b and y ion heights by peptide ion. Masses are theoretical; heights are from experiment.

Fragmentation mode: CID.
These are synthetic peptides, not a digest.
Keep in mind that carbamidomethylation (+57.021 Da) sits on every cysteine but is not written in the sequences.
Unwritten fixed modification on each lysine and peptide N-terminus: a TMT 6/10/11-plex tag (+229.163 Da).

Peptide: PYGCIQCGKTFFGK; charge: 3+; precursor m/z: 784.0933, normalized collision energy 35
• [327.223,1] (b(1))
• [376.276,39] (y(1))
• [414.744,2] (y(5)^2+)
• [433.297,29] (y(2))
• [490.286,19] (b(2))
• [547.308,11] (b(3))
• [580.366,42] (y(3))
• [593.373,15] (y(6)^2+)
• [621.884,35] (y(7)^2+)
• [701.899,26] (y(8)^2+)
• [707.338,29] (b(4))
• [727.434,37] (y(4))
• [761.899,100] (b(9)^2+)
• [765.929,25] (y(9)^2+)
• [812.423,35] (b(10)^2+)
• [820.422,17] (b(5))
• [822.471,24] (y(10)^2+)
• [828.482,42] (y(5))
• [885.957,44] (b(11)^2+)
• [902.486,19] (y(11)^2+)
• [930.997,72] (y(12)^2+)
• [948.481,22] (b(6))
• [959.491,41] (b(12)^2+)
• [988.002,7] (b(13)^2+)
• [1012.529,25] (y(13)^2+)
• [1108.512,8] (b(7))
• [1165.533,5] (b(8))
• [1185.740,2] (y(6))
• [1242.761,5] (y(7))
• [1402.792,5] (y(8))
• [1530.850,4] (y(9))

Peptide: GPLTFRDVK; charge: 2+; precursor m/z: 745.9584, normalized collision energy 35
• [287.192,9] (b(1))
• [373.740,6] (y(4)^2+)
• [376.276,21] (y(1))
• [451.276,2] (b(6)^2+)
• [475.344,100] (y(2))
• [497.328,8] (b(3))
• [497.798,4] (y(6)^2+)
• [508.790,24] (b(7)^2+)
• [554.340,6] (y(7)^2+)
• [558.324,4] (b(8)^2+)
• [590.371,18] (y(3))
• [598.376,10] (b(4))
• [602.866,16] (y(8)^2+)
• [893.541,8] (y(5))
• [901.546,10] (b(6))
• [994.588,7] (y(6))
• [1016.573,83] (b(7))
• [1107.672,1] (y(7))
• [1115.641,10] (b(8))
• [1204.725,11] (y(8))

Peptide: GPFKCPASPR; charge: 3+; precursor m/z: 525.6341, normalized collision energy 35
• [175.119,8] (y(1))
• [272.172,11] (y(2))
• [287.192,13] (b(1))
• [359.204,6] (y(3))
• [384.244,1] (b(2))
• [430.241,11] (y(4))
• [444.789,39] (b(4)^2+)
• [527.294,1] (y(5))
• [531.313,3] (b(3))
• [573.331,7] (b(6)^2+)
• [596.329,3] (y(8)^2+)
• [608.849,76] (b(7)^2+)
• [644.855,56] (y(9)^2+)
• [652.365,100] (b(8)^2+)
• [687.324,14] (y(6))
• [700.892,37] (b(9)^2+)
• [888.571,2] (b(4))

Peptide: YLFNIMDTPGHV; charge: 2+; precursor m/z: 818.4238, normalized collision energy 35
• [255.145,5] (y(2))
• [312.167,4] (y(3))
• [393.234,6] (b(1))
• [409.219,25] (y(4))
• [492.234,8] (y(9)^2+)
• [506.318,5] (b(2))
• [510.267,25] (y(5))
• [622.311,1] (y(11)^2+)
• [625.294,4] (y(6))
• [653.386,7] (b(3))
• [756.334,7] (y(7))
• [759.884,100] (b(11)^2+)
• [767.429,7] (b(4))
• [880.513,12] (b(5))
• [983.461,3] (y(9))
• [1011.553,9] (b(6))
• [1126.580,53] (b(7))
• [1130.530,4] (y(10))
• [1227.628,50] (b(8))
• [1243.614,2] (y(11))
• [1381.702,10] (b(10))

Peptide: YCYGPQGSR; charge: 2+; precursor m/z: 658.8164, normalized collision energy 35
• [262.151,1] (y(2))
• [319.172,6] (y(3))
• [393.234,26] (b(1))
• [447.231,1] (y(4))
• [462.703,8] (y(8)^2+)
• [544.284,15] (y(5))
• [553.264,42] (b(2))
• [601.305,40] (y(6))
• [716.328,43] (b(3))
• [764.369,38] (y(7))
• [773.349,100] (b(4))
• [870.402,4] (b(5))
• [924.399,74] (y(8))
• [998.460,50] (b(6))
• [1055.482,17] (b(7))
• [1142.514,24] (b(8))

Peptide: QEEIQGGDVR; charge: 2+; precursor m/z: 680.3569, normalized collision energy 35
• [274.187,55] (y(2))
• [358.229,13] (b(1))
• [372.704,1] (y(7)^2+)
• [389.214,1] (y(3))
• [446.236,1] (y(4))
• [487.271,18] (b(2))
• [503.257,8] (y(5))
• [616.314,36] (b(3))
• [631.316,6] (y(6))
• [729.398,22] (b(4))
• [744.400,20] (y(7))
• [857.457,22] (b(5))
• [873.442,17] (y(8))
• [914.478,5] (b(6))
• [971.500,4] (b(7))
• [1002.485,16] (y(9))
• [1086.526,100] (b(8))
• [1185.595,14] (b(9))

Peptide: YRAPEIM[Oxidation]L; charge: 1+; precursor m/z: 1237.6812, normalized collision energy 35
• [393.234,4] (b(1))
• [521.264,2] (y(4))
• [549.335,27] (b(2))
• [618.317,2] (y(5))
• [620.372,26] (b(3))
• [689.354,2] (y(6))
• [717.424,2] (b(4))
• [845.455,5] (y(7))
• [846.467,100] (b(5))
• [959.551,13] (b(6))
• [1106.587,25] (b(7))

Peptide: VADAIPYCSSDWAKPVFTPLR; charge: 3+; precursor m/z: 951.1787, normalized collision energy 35
• [288.203,1] (y(2))
• [329.239,6] (b(1))
• [385.256,3] (y(3))
• [400.276,5] (b(2))
• [486.303,4] (y(4))
• [515.303,46] (b(3))
• [586.340,30] (b(4))
• [593.879,6] (y(8)^2+)
• [629.398,5] (y(9)^2+)
• [633.372,4] (y(5))
• [699.424,43] (b(5))
• [722.437,100] (y(10)^2+)
• [732.440,1] (y(6))
• [779.951,2] (y(11)^2+)
• [796.477,2] (b(6))
• [823.467,4] (y(12)^2+)
• [829.493,43] (y(7))
• [866.983,5] (y(13)^2+)
• [959.540,2] (b(7))
• [1012.022,34] (b(14)^2+)
• [1028.530,3] (y(15)^2+)
• [1060.548,2] (b(15)^2+)
• [1077.056,81] (y(16)^2+)
• [1110.082,6] (b(16)^2+)
• [1119.571,2] (b(8))
• [1133.598,9] (y(17)^2+)
• [1169.117,52] (y(18)^2+)
• [1183.616,5] (b(17)^2+)
• [1186.751,8] (y(8))
• [1206.603,1] (b(9))
• [1226.630,8] (y(19)^2+)
• [1234.140,3] (b(18)^2+)
• [1257.788,7] (y(9))
• [1262.149,20] (y(20)^2+)
• [1282.667,4] (b(19)^2+)
• [1339.209,5] (b(20)^2+)
• [1408.662,20] (b(11))
• [1443.867,6] (y(10))
• [1558.894,1] (y(11))
• [1594.741,1] (b(12))
• [1645.926,1] (y(12))
• [1665.778,1] (b(13))
• [1732.958,1] (y(13))

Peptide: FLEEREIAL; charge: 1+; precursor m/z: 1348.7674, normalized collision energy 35
• [377.239,3] (b(1))
• [490.323,17] (b(2))
• [601.367,54] (y(5))
• [619.365,37] (b(3))
• [730.409,100] (y(6))
• [748.408,38] (b(4))
• [859.452,13] (y(7))
• [904.509,44] (b(5))
• [972.536,13] (y(8))
• [1033.552,50] (b(6))
• [1146.636,30] (b(7))
• [1217.673,75] (b(8))

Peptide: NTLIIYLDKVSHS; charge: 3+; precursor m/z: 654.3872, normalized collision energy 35
• [243.109,8] (y(2))
• [330.141,8] (y(3))
• [344.213,2] (b(1))
• [393.737,12] (y(5)^2+)
• [429.209,7] (y(4))
• [445.261,3] (b(2))
• [451.251,5] (y(6)^2+)
• [507.793,7] (y(7)^2+)
• [558.345,12] (b(3))
• [589.324,41] (y(8)^2+)
• [645.866,18] (y(9)^2+)
• [671.429,23] (b(4))
• [702.408,1] (y(10)^2+)
• [758.950,3] (y(11)^2+)
• [766.976,59] (b(9)^2+)
• [784.513,26] (b(5))
• [786.467,8] (y(5))
• [809.474,1] (y(12)^2+)
• [816.510,96] (b(10)^2+)
• [860.026,100] (b(11)^2+)
• [901.494,11] (y(6))
• [947.576,10] (b(6))
• [1014.578,5] (y(7))
• [1060.660,3] (b(7))
• [1175.687,9] (b(8))
• [1177.641,4] (y(8))

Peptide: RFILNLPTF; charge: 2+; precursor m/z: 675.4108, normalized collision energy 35
• [267.134,18] (y(2))
• [364.187,33] (y(3))
• [380.258,4] (b(4)^2+)
• [386.271,4] (b(1))
• [437.279,28] (b(5)^2+)
• [477.271,6] (y(4))
• [493.821,43] (b(6)^2+)
• [533.340,5] (b(2))
• [542.347,43] (b(7)^2+)
• [591.314,2] (y(5))
• [592.871,100] (b(8)^2+)
• [646.424,15] (b(3))
• [704.398,3] (y(6))
• [759.508,11] (b(4))
• [873.551,21] (b(5))
• [986.635,78] (b(6))
• [1083.688,16] (b(7))
• [1184.735,2] (b(8))

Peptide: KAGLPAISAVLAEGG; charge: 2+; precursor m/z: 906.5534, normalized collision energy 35
• [446.225,1] (y(5))
• [555.376,15] (b(7)^2+)
• [587.428,3] (b(1))
• [598.892,14] (b(8)^2+)
• [634.411,66] (b(9)^2+)
• [658.465,2] (b(2))
• [683.945,94] (b(10)^2+)
• [715.487,2] (b(3))
• [740.487,100] (b(11)^2+)
• [776.005,67] (b(12)^2+)
• [828.571,18] (b(4))
• [840.527,82] (b(13)^2+)
• [869.037,23] (b(14)^2+)
• [984.536,3] (y(11))
• [996.661,4] (b(6))
• [1109.745,10] (b(7))
• [1196.777,3] (b(8))
• [1267.814,5] (b(9))
• [1366.882,8] (b(10))
• [1479.966,1] (b(11))

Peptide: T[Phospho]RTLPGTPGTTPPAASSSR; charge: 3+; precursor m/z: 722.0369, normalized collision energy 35
• [284.146,1] (b(2)^2+)
• [334.670,1] (b(3)^2+)
• [338.175,6] (y(7)^2+)
• [349.183,1] (y(3))
• [386.701,25] (y(8)^2+)
• [391.212,9] (b(4)^2+)
• [411.184,4] (b(1))
• [436.215,5] (y(4))
• [437.225,2] (y(9)^2+)
• [439.739,3] (b(5)^2+)
• [468.249,8] (b(6)^2+)
• [487.749,4] (y(10)^2+)
• [507.252,7] (y(5))
• [516.259,3] (y(11)^2+)
• [518.773,21] (b(7)^2+)
• [564.786,24] (y(12)^2+)
• [567.285,3] (b(2))
• [578.289,7] (y(6))
• [595.810,6] (b(9)^2+)
• [615.310,5] (y(13)^2+)
• [643.820,6] (y(14)^2+)
• [646.334,6] (b(10)^2+)
• [668.333,9] (b(3))
• [675.342,49] (y(7))
• [692.347,34] (y(15)^2+)
• [696.858,20] (b(11)^2+)
• [745.384,3] (b(12)^2+)
• [748.889,5] (y(16)^2+)
• [772.395,100] (y(8))
• [781.417,26] (b(4))
• [793.911,2] (b(13)^2+)
• [799.413,2] (y(17)^2+)
• [829.429,4] (b(14)^2+)
• [864.948,3] (b(15)^2+)
• [873.442,21] (y(9))
• [877.463,7] (y(18)^2+)
• [878.470,8] (b(5))
• [908.464,2] (b(16)^2+)
• [935.491,3] (b(6))
• [951.980,3] (b(17)^2+)
• [974.490,11] (y(10))
• [995.496,7] (b(18)^2+)
• [1031.512,9] (y(11))
• [1036.539,8] (b(7))
• [1128.564,28] (y(12))
• [1229.612,2] (y(13))
• [1286.634,15] (y(14))
• [1383.686,6] (y(15))
• [1392.709,1] (b(11))